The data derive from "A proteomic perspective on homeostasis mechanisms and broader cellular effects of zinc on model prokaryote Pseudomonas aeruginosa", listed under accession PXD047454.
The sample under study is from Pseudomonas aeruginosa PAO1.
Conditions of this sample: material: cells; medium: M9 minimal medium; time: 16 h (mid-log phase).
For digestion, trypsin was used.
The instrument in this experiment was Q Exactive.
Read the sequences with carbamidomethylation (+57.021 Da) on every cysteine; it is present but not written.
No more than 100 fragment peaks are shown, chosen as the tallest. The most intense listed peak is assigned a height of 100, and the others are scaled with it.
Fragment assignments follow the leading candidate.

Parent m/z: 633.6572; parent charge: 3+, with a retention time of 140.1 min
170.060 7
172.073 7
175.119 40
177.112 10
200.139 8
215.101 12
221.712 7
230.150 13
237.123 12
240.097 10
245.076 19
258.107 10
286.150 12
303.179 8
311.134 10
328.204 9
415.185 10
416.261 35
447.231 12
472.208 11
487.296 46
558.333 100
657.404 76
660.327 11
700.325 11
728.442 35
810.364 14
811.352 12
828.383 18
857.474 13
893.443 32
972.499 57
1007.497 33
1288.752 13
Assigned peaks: 175.119 -> y1 +R, 303.179 -> y2 +Q, 416.261 -> y3 +L, 487.296 -> y4 +A, 558.333 -> y5 +A, 657.404 -> y6 +V, 728.442 -> y7 +A, 857.474 -> y8 +E, 972.499 -> y9 +D, 472.208 -> b5, 700.325 -> b7 +VE, 828.383 -> b8 +Q, 286.150 -> y2-17, 311.134 -> b3-17, 810.364 -> b8-18, 811.352 -> b8-17, 215.101 -> internal VD, 240.097 -> internal EQ-18, 245.076 -> internal DE, 258.107 -> internal EQ
Proposed peptide: QAQGSVEQVDEAVAALQR (confidence 0.99)
Molecular formula: C78H131N25O30; Monoisotopic mass: 1897.9494 Da; Mass error: +0.2 ppm; Explained intensity: 75%; Bond coverage: 12 of 17; Protein: Methyl-accepting chemotaxis protein TlpQ (tlpQ, Q9I0I4); Measured neutral mass: 1897.950 Da; Stretches of unproven order: Q1-S5, V6-E7